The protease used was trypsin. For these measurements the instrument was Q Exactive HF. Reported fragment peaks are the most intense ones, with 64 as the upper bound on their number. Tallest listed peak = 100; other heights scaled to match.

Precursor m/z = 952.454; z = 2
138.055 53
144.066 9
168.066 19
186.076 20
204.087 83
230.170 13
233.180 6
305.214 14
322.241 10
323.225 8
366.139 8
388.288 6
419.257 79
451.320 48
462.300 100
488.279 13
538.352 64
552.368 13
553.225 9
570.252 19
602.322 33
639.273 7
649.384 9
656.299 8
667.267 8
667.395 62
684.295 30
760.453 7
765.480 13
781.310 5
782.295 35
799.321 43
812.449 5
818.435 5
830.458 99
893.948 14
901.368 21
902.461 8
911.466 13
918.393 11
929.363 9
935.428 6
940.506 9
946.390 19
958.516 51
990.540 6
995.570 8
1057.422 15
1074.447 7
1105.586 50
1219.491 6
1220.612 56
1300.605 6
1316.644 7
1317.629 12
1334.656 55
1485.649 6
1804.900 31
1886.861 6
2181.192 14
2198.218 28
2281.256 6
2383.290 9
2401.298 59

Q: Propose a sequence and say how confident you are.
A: (+304.21)-NC(+47.98)NDFQYESK(+304.21)
Est. probability: 90%

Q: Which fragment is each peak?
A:
- 305.214: intact tag
- 419.257: b1
- 451.320: y1
- 538.352: y2
- 553.225: b2-NH3
- 570.252: b2
- 649.384: y3-H2O
- 656.299: a3
- 667.267: b3-NH3
- 667.395: y3
- 684.295: b3
- 781.310: b4-H2O
- 782.295: b4-NH3
- 799.321: b4
- 812.449: y4-H2O
- 830.458: y4
- 918.393: a5
- 929.363: b5-NH3
- 940.506: y5-H2O
- 946.390: b5
- 958.516: y5
- 1057.422: b6-NH3
- 1074.447: b6
- 1105.586: y6
- 1219.491: b7-H2O
- 1220.612: y7
- 1316.644: y8-H2O
- 1317.629: y8-NH3
- 1334.656: y8
- 1485.649: y9

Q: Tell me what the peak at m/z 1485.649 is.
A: Peak m/z 1485.649 -> y9: the last 9 residues (CNDFQYESK), charge 1+.

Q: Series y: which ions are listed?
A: y1, y2, y3, y4, y5, y6, y7, y8 and y9.

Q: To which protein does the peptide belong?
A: 14-3-3 protein eta (Ywhah, P68511), residues 111 to 120.